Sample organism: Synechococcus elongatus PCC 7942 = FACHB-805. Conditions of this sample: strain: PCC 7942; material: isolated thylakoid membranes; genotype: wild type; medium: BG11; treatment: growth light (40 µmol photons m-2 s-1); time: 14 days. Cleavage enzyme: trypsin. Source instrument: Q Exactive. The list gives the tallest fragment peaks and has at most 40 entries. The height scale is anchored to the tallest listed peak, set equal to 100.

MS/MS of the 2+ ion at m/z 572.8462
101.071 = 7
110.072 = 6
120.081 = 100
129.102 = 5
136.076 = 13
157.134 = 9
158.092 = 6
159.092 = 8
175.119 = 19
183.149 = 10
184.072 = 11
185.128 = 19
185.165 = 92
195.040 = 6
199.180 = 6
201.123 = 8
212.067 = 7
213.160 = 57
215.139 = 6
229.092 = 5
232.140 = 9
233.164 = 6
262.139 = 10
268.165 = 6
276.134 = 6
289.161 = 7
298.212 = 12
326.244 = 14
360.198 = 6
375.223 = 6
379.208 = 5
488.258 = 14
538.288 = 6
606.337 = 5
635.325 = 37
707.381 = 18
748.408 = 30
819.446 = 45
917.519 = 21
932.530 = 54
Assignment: VILALFQQGR
Match confidence: 0.99
Modified residues: none
Precursor error: +1.2 ppm
Bond coverage: 8 of 9
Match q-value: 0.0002
Fragment annotation: 120.081 [immonium F]; 185.165 [a2]; 213.160 [b2]; 932.530 [y8]; 819.446 [y7]; 635.325 [y5]; 748.408 [y6]; 185.128 [internal-LA]; 175.119 [y1]; 326.244 [b3]; 488.258 [y4]; 298.212 [internal-ILA]; 232.140 [y2]; 157.134 [internal-LA-28]; 101.071 [immonium Q]; 360.198 [y3]; 158.092 [y1-17]; 276.134 [internal-FQ]